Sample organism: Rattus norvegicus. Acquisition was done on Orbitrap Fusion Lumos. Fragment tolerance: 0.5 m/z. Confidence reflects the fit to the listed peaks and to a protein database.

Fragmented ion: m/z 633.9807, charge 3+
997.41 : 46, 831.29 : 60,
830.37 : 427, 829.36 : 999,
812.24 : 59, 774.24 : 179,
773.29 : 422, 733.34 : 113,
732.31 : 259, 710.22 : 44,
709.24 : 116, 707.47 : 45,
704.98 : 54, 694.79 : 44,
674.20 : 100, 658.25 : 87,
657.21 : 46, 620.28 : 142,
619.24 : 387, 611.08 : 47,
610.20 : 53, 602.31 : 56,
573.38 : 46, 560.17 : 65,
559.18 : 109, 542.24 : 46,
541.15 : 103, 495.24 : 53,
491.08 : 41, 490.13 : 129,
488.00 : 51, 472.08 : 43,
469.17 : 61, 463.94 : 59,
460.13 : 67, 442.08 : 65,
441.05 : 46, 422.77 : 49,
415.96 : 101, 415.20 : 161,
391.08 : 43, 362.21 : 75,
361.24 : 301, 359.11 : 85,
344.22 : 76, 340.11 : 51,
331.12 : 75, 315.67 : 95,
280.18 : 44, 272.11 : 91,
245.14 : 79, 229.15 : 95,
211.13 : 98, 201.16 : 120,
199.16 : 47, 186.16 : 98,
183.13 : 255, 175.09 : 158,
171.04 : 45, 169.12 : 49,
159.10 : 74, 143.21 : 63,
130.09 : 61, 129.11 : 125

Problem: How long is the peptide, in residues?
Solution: 16 amino acid residues.

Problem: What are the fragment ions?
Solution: imm(W) = 159.10, a2 = 169.12, y1 = 175.09, y2 = 361.24, y2 isotope = 362.21, y6++ = 415.20, y3 = 490.13, y3 isotope = 491.08, b5-H2O = 541.15, b5 = 559.18, y4 = 619.24, y4 isotope = 620.28, b6 = 658.25, y5 = 732.31, y5 isotope = 733.34, b7 = 773.29, b7 isotope = 774.24, y6 = 829.36, y6 isotope = 830.37, y8-NH3 = 997.41

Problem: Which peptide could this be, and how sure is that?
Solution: VPM(+15.99)NTVDLGQPIEEWR
Match probability: 0.99

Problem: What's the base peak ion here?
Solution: m/z 829.36 represents y6, namely the last 6 residues (PIEEWR), charge 1+.

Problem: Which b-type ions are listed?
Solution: b5, b6 and b7.

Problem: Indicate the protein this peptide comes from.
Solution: Synaptotagmin-2 (Syt2, P29101), residues 246 to 261.